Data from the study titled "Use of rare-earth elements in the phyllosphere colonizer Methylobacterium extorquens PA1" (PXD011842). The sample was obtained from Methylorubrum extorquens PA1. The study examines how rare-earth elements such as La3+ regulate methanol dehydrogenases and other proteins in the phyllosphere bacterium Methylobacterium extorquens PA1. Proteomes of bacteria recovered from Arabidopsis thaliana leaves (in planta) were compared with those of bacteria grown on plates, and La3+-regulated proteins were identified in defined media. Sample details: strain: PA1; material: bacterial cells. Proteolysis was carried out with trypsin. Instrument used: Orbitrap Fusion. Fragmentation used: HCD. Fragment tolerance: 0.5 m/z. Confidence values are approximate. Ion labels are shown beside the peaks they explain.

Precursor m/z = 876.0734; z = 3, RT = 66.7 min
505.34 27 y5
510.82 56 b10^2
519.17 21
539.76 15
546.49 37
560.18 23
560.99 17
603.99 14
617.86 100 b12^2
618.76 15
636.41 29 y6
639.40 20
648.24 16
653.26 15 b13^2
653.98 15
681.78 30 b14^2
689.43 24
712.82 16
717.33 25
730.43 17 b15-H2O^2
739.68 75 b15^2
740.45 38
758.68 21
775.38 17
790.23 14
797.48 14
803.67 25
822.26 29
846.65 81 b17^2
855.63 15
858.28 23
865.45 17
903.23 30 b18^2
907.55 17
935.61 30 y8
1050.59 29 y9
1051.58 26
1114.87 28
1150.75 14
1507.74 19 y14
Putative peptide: TGAGLHEHC(cam)GVDAGDVDIWMGTLSK (almost certain, 99%)
Modified residues: carbamidomethylation on C9 | Theoretical neutral mass: 2625.1952 Da | Mass error: +1.2 ppm | Explained intensity: 49% | Cleavages seen: 11 of 24 | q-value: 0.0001 | Protein: 8-amino-7-oxononanoate synthase (rkpG, A0A1S1P5A9) | Observed mass: 2625.198 Da